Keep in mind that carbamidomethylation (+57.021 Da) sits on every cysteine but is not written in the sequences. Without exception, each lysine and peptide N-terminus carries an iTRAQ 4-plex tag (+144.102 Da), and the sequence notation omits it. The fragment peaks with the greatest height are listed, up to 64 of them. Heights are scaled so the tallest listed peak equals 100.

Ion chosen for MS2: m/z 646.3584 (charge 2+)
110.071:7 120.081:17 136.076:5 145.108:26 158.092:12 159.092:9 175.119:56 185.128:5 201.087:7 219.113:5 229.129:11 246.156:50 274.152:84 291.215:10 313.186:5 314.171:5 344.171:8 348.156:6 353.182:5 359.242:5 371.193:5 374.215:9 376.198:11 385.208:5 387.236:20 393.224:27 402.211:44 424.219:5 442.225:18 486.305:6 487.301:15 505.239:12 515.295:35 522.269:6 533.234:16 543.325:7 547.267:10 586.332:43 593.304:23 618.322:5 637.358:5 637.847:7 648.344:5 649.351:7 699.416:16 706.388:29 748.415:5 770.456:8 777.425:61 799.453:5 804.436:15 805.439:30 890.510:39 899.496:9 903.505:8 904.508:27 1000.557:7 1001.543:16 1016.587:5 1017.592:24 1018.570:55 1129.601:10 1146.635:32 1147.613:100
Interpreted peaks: 175.12 [y1+ +R], 246.16 [y2+ +A], 393.22 [y3+ +F], 522.27 [y4+ +E], 593.30 [y5+ +A], 706.39 [y6+ +I], 777.43 [y7+ +A], 890.51 [y8+ +L], 1018.57 [y9+ +Q], 274.15 [b1+ +E], 402.21 [b2+ +Q], 515.30 [b3+ +L], 586.33 [b4+ +A], 699.42 [b5+ +I], 770.46 [b6+ +A], 899.50 [b7+ +E], 158.09 [y1-NH3+], 229.13 [y2-NH3+], 376.20 [y3-NH3+], 505.24 [y4-NH3+], 1000.56 [y9-H2O+], 1001.54 [y9-NH3+], 374.22 [a2+], 487.30 [a3+], 637.36 [precursor-H2O++], 637.85 [precursor-NH3++], 185.13 [int LA], 201.09 [int AE], 219.11 [int FA], 313.19 [int QLA], 314.17 [int IAE], 348.16 [int AEF], 385.21 [int AIAE], 120.08 [Imm-F], 145.11 [cleaved tag]
Proposed sequence: EQLAIAEFAR (99%)
Modifications: only the fixed ones
Molecular formula: C55[13C]3H94N15[15N]O17
Calculated mass: 1290.7054 Da
Precursor mass error: -2.4 ppm
Intensity explained: 65%
Cleavages seen: 9 of 9
Source protein: T-complex protein 1 subunit alpha (Tcp1, P11983)

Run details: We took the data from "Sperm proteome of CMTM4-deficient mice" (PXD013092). Material from Mus musculus was analysed. Conditions of this sample: material: sperm; itraq mix: Cmtm4 knockout and wild type. Protease: trypsin. Acquisition was done on Q Exactive.